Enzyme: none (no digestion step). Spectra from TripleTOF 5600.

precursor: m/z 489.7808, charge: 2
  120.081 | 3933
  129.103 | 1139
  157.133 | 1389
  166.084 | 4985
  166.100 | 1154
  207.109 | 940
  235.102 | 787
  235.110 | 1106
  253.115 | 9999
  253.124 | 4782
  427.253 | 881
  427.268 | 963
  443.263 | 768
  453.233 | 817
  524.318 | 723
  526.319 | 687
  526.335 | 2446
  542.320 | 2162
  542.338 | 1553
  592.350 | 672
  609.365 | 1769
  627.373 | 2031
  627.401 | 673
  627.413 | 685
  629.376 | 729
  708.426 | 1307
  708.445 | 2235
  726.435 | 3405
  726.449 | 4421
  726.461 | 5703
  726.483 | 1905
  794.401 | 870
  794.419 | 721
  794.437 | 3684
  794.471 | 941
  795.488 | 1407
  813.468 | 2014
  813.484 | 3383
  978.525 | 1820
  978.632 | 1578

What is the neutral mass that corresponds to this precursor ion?
977.547 Da, from (m/z − 1.00728) × 2.

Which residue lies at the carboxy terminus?
Phenylalanine, i.e. F.

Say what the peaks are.
y1	166.084
y2	253.115
y4	453.233
y7	794.437
b4	427.268
b5	526.335
b6	627.373
b7	726.449
b8	813.484
y2-H2O	235.110
b6-H2O	609.365
b7-H2O	708.445
b8-H2O	795.488
a2	157.133
internal KNVT	443.263
imm(F)	120.081

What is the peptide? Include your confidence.
  ALKNVTVSF (99%)

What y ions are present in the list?
y1, y2, y4 and y7.

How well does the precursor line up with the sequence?
The expected m/z is 489.7846, making the error -7.7 ppm.